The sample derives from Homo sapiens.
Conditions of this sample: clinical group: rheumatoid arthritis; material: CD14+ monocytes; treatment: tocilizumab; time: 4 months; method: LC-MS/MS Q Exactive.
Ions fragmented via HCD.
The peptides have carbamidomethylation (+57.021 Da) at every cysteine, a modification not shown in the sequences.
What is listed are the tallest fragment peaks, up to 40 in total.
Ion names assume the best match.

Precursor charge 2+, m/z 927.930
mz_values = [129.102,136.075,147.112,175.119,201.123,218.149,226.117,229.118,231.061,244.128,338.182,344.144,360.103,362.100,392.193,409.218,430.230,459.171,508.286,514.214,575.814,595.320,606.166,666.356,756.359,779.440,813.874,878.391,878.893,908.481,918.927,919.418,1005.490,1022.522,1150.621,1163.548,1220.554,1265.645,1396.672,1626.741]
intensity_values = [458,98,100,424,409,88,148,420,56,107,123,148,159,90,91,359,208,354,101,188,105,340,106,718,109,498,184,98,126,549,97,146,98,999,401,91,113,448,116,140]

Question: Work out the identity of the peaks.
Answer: y1 175.119; y2 338.182; y3 409.218; y4 508.286; y5 595.320; y6 666.356; y7 779.440; y8 908.481; y9 1022.522; y10 1150.621; y10^2+ 575.814; y11 1265.645; y13^2+ 756.359; y14 1626.741; y14^2+ 813.874; y15^2+ 878.391; b2 229.118; b3 344.144; b4 459.171; y3-NH3 392.193; y9-NH3 1005.490; a2 201.123; p-H2O^2+ 918.927; p-NH3^2+ 919.418; int(DD) 231.061; int(DK) 244.128; int(EDD) 360.103; int(DDM) 362.100; Imm-Y 136.075; y15^2+ isotope 878.893

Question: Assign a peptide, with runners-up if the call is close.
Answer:
1. VEDDMDKNEIASVAYR (confidence 0.99)

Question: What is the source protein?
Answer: Eukaryotic translation initiation factor 3 subunit D (EIF3D, O15371), residues 344 to 359.

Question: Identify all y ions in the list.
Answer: y1, y2, y3, y4, y5, y6, y7, y8, y9, y10, y11, y13, y14 and y15.

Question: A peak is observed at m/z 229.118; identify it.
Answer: The peak at m/z 229.118 is the ion b2, which here means the first 2 residues (VE), charge 1+.

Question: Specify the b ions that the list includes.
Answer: b2, b3 and b4.